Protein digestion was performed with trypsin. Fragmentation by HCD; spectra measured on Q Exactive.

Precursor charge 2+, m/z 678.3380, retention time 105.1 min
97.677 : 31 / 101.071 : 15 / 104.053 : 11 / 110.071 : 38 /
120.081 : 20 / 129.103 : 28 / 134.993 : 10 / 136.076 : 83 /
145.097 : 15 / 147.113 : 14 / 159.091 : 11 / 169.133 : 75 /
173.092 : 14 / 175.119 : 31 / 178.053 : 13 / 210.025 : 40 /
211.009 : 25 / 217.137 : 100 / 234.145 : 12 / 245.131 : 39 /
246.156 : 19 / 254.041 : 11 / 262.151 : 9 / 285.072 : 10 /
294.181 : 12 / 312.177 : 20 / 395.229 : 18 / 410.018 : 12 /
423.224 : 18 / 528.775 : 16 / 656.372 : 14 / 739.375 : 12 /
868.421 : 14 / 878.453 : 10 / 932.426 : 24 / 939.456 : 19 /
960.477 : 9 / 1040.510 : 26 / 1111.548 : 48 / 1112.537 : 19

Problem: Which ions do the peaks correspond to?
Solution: immonium Q (101.071) | immonium M (104.053) | immonium F (120.081) | y1-H2O (129.103) | y1 (147.113) | a2 (217.137) | b2 (245.131) | y2 (294.181) | y3 (395.229) | y6 (739.375) | y7 (868.421) | y8 (939.456) | y9 (1040.510) | y10 (1111.548)

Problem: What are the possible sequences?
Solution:
  IMATAECLQTFK	99%

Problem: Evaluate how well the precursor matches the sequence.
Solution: Error in ppm: -0.8 (calculated m/z 678.3385).

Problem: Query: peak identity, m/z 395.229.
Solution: Identity of m/z 395.229: y3 - the last 3 residues (TFK), charge 1+.

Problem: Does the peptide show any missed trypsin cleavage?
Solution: No.